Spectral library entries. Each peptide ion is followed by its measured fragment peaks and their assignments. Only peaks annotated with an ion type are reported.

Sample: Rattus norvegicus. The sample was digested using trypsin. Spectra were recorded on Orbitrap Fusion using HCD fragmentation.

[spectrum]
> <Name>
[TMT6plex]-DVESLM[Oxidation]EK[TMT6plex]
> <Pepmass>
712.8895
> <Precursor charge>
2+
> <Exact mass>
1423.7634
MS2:
230.170/5337 tag ion | 317.202/288 a(1)+ | 345.197/3721 b(1)+ |
376.276/2249 y(1)+ | 416.271/1653 a(2)+ | 444.266/1661 b(2)+ |
487.308/836 y(2)-H2O+ | 505.318/1030 y(2)+ | 545.314/854 a(3)+ |
573.308/2852 b(3)+ | 588.356/2086 y(3)-CH4SO+ | 632.346/1052 a(4)+ |
642.330/596 b(4)-H2O+ | 660.341/2876 b(4)+ | 680.891/10000 parent-CH4SO++ |
701.440/620 y(4)-CH4SO+ | 745.430/1405 a(5)+ | 755.414/543 b(5)-H2O+ |
773.425/1559 b(5)+ | 788.472/1372 y(5)-CH4SO+ | 856.462/1208 b(6)-CH4SO+ |
917.514/880 y(6)-CH4SO+ | 985.504/748 b(7)-CH4SO+ | 1016.582/976 y(7)-CH4SO+
Match confidence: 0.99

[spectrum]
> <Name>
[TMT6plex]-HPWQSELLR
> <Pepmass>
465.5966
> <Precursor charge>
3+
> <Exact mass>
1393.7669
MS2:
158.092/608 y(1)-NH3+ | 159.092/2939 Imm-W | 175.119/2988 y(1)+ |
184.118/517 b(1)++ | 189.087/392 int SE-CO | 199.071/308 int SE-H2O |
199.180/463 int LL-CO | 217.082/1184 int SE | 227.175/278 int LL |
230.170/10000 tag ion | 243.134/233 int EL | 256.144/2345 int PW-CO |
271.177/1165 y(2)-NH3+ | 284.139/1256 int PW | 288.203/761 y(2)+ |
325.684/654 b(3)++ | 327.130/403 int QSE-H2O | 330.166/736 int SEL |
339.235/3936 a(1)+ | 345.141/553 int QSE | 367.230/9185 b(1)+ |
384.261/407 y(3)-NH3+ | 401.287/1493 y(3)+ | 512.319/260 y(4)-H2O+ |
530.330/504 y(4)+ | 617.362/2959 y(5)+ | 622.367/324 a(3)+ |
650.362/409 b(3)+ | 727.410/804 y(6)-H2O+ | 728.393/1790 y(6)-NH3+ |
745.420/2112 y(6)+ | 931.498/1107 y(7)+
Match confidence: 0.99

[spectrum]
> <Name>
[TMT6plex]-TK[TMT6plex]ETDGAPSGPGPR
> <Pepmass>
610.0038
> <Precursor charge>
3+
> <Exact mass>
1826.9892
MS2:
175.119/782 y(1)+ | 230.170/3425 tag ion | 255.145/2116 y(2)-NH3+ |
312.167/791 y(3)-NH3+ | 331.218/891 b(1)+ | 334.180/497 y(7)++ |
409.220/1949 y(4)-NH3+ | 409.264/1998 b(3)++ | 426.246/1051 y(4)+ |
459.788/755 b(4)++ | 466.241/1288 y(5)-NH3+ | 483.268/1176 y(5)+ |
517.301/9161 b(5)++ | 545.812/4264 b(6)++ | 570.300/1347 y(6)+ |
572.325/526 b(7)-H2O++ | 581.330/6726 b(7)++ | 604.001/1823 parent-H2O+++ |
629.857/745 b(8)++ | 650.326/1135 y(7)-NH3+ | 664.368/684 b(9)-H2O++ |
667.353/3936 y(7)+ | 673.373/1738 b(9)++ | 692.878/1442 b(10)-H2O++ |
701.884/3144 b(10)++ | 738.390/624 y(8)+ | 749.398/1394 y(13)++ |
778.920/878 b(12)++ | 795.411/10000 y(9)+ | 910.438/1155 y(10)+ |
1011.486/1989 y(11)+ | 1033.594/586 b(5)+ | 1090.616/636 b(6)+ |
1133.657/761 a(7)+ | 1140.527/1262 y(12)+ | 1161.652/1242 b(7)+
Match confidence: 0.99

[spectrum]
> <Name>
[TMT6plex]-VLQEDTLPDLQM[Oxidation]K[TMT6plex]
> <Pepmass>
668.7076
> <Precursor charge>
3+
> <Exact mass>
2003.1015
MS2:
230.170/10000 tag ion | 301.244/1741 a(1)+ | 326.171/1220 int LPD |
329.238/3236 b(1)+ | 376.276/8979 y(1)+ | 442.323/3945 b(2)+ |
459.313/3381 y(2)-CH4SO+ | 523.311/1717 y(2)+ | 570.381/4020 b(3)+ |
587.371/2182 y(3)-CH4SO+ | 651.370/1289 y(3)+ | 699.424/1618 b(4)+ |
700.458/2163 y(4)-CH4SO+ | 814.451/6622 b(5)+ | 887.506/1488 a(6)+ |
897.488/3386 b(6)-H2O+ | 912.535/3571 y(6)-CH4SO+ | 915.498/4242 b(6)+ |
976.533/1324 y(6)+ | 1000.588/1253 a(7)+ | 1028.582/1815 b(7)+
Match confidence: 0.99

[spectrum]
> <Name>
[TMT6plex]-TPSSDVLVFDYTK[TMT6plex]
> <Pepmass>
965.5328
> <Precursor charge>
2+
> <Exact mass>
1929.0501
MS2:
120.080/264 Imm-F | 136.075/391 Imm-Y | 157.097/399 int PS-CO |
167.081/208 int PS-H2O | 185.092/511 int PS | 185.165/321 int VL-CO |
213.159/321 int VL | 230.170/10000 tag ion | 254.113/450 int PSS-H2O |
263.102/194 int FD | 272.088/227 int SSD-H2O | 272.124/275 int PSS |
290.098/284 int SSD | 302.135/392 int SDV | 303.223/3394 a(1)+ |
331.218/3665 b(1)+ | 362.171/245 int VFD | 376.276/2185 y(1)+ |
387.151/3843 int PSSD | 389.167/255 int SSDV | 415.219/222 int SDVL |
477.324/1367 y(2)+ | 486.219/1373 int PSSDV | 487.308/318 a(3)+ |
515.304/383 b(3)+ | 574.341/242 a(4)+ | 599.304/646 int PSSDVL |
602.336/250 b(4)+ | 640.387/2590 y(3)+ | 699.352/374 b(5)-H2O+ |
717.362/5552 b(5)+ | 755.415/812 y(4)+ | 788.436/409 a(6)+ |
816.431/1937 b(6)+ | 901.520/346 a(7)+ | 902.483/1190 y(5)+ |
929.515/1675 b(7)+ | 1001.551/615 y(6)+ | 1028.583/534 b(8)+ |
1114.635/464 y(7)+ | 1213.704/215 y(8)+ | 1290.681/348 b(10)+
Match confidence: 0.99